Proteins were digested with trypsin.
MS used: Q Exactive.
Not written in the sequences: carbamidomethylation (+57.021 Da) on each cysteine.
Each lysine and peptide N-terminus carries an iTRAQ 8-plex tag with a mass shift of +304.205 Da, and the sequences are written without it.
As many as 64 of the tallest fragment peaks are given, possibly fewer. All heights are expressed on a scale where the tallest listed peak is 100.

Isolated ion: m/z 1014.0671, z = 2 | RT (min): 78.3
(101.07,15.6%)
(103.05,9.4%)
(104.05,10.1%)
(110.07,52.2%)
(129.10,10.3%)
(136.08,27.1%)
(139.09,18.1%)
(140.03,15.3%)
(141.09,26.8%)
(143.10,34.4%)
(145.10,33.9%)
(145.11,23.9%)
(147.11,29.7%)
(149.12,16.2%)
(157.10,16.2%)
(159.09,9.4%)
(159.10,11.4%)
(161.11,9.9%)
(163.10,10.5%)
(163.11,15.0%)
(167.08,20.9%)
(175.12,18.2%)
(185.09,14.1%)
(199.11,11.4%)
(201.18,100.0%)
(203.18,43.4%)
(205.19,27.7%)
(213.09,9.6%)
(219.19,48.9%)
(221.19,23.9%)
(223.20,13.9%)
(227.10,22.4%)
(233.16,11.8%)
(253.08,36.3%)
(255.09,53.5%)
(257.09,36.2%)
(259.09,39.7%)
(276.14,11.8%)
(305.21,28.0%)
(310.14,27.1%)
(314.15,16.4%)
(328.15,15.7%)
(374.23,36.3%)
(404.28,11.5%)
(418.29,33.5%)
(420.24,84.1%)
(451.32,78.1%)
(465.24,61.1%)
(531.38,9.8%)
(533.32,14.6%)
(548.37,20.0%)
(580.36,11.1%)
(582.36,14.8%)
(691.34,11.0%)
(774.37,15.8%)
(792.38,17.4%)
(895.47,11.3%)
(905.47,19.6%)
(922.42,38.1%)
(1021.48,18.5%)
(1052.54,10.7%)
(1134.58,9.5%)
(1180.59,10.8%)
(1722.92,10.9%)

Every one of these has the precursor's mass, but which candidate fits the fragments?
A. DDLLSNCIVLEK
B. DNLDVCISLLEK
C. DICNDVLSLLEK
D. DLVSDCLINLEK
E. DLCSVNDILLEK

Choice C (DICNDVLSLLEK). Match counts for b and y ions: 4 for A, 5 for B, 7 for C, 4 for D and 4 for E.

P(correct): 99%
Peaks accounted for:
305.21 → whole tag
420.24 → b1
451.32 → y1
533.32 → b2
580.36 → y2
922.42 → b5
1021.48 → b6
1134.58 → b7